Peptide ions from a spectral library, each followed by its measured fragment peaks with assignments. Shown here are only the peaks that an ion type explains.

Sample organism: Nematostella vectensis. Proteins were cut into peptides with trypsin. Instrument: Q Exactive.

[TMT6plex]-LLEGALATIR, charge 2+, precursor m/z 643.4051
112.087	69	immonium R-NH3
158.092	115	y1-NH3
175.118	799	y1
187.143	97	int. TI-CO
215.138	85	int. TI
230.169	999	intact tag
271.176	129	y2-NH3
288.202	66	y2
315.258	316	a1
343.253	472	b1
372.224	61	y3-NH3
456.337	207	b2
585.379	219	b3
634.398	153	p-H2O^2
685.444	72	a5
701.428	331	y7
713.437	555	b5
826.520	305	b6
830.470	285	y8
897.556	275	b7
943.554	502	y9
980.593	170	b8-H2O
998.604	179	b8
Match probability: 99%

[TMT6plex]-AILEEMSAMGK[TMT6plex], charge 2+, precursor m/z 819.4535
230.169	999	intact tag
273.211	293	a1
301.206	886	b1
376.274	217	y1
386.295	219	a2
414.290	711	b2
433.296	406	y2
499.379	74	a3
527.374	379	b3
564.335	318	y3
628.421	65	a4
635.372	229	y4
656.416	410	b4
722.404	333	y5
757.463	87	a5
785.457	413	b5
810.446	144	p-H2O^2
853.443	307	y6
916.498	200	b6
964.475	40	y7-H2O
982.486	275	y7
985.518	69	b7-H2O
1003.529	225	b7
1056.557	151	b8-H2O
1074.566	185	b8
1093.517	54	y8-H2O
1111.529	328	y8
1205.607	119	b9
1224.612	389	y9
1262.627	63	b10
1337.696	181	y10
Match probability: 99%

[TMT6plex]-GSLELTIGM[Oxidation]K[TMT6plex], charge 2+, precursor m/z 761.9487
230.169	999	intact tag
287.190	107	b1
346.227	79	a2
374.222	204	b2
376.274	370	y1
459.311	225	a3
487.306	189	b3
516.332	484	y3-CH4SO
580.331	100	y3
588.353	120	a4
616.347	530	b4
629.416	194	y4-CH4SO
729.431	324	b5
812.468	86	b6-H2O
830.479	393	b6
843.545	193	y6-CH4SO
915.566	118	a7
925.552	120	b7-H2O
943.562	246	b7
972.589	125	a8
1000.584	160	b8
Match probability: 99%

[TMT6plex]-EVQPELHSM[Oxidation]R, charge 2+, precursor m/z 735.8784
110.071	628	immonium H
112.087	141	immonium R-NH3
158.092	153	y1-NH3
175.118	783	y1
230.169	925	intact tag
331.216	380	a1
359.211	912	b1
430.284	216	a2
458.279	605	b2
531.790	332	b7^2
558.342	147	a3
575.305	317	b8^2
586.337	999	b3
595.329	453	y5-CH4SO
812.431	574	b5
821.422	718	y7-CH4SO
897.520	163	a6
925.515	623	b6
949.479	320	y8-CH4SO
1048.548	560	y9-CH4SO
Match probability: 99%